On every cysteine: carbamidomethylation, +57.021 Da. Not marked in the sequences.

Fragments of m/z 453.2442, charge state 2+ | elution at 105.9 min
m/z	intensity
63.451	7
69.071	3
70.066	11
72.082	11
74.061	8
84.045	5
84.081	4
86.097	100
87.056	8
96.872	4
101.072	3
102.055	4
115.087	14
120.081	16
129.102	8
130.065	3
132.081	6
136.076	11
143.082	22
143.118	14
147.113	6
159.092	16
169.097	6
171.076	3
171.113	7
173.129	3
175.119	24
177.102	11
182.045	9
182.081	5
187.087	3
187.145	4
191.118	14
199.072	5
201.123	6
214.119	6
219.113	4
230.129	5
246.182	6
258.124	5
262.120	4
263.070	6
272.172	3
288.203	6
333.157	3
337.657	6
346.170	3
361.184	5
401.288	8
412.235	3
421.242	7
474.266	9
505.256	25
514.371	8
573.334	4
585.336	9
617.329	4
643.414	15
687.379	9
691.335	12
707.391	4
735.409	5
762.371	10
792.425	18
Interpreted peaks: y1 at 175.12, y3 at 361.18, y4 at 474.27, y5 at 573.33, y6 at 687.38, b2 at 219.11, b3 at 333.16, a2 at 191.12, imm V at 72.08, imm L/I at 86.10, imm N at 87.06, imm F at 120.08
Proposed peptide: AFNVIADR
Estimated confidence: 75%
Other candidates: DM[+15.9949]EIILR 5%
More than one sequence is compatible with the scan.
Observed mass: 904.474 Da

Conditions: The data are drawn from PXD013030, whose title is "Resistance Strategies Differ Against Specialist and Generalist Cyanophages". Sample conditions: organism: Synechococcus; treatment: cyanophage infection. Proteins were proteolysed with trypsin. Recorded with HCD fragmentation (instrument: Q Exactive).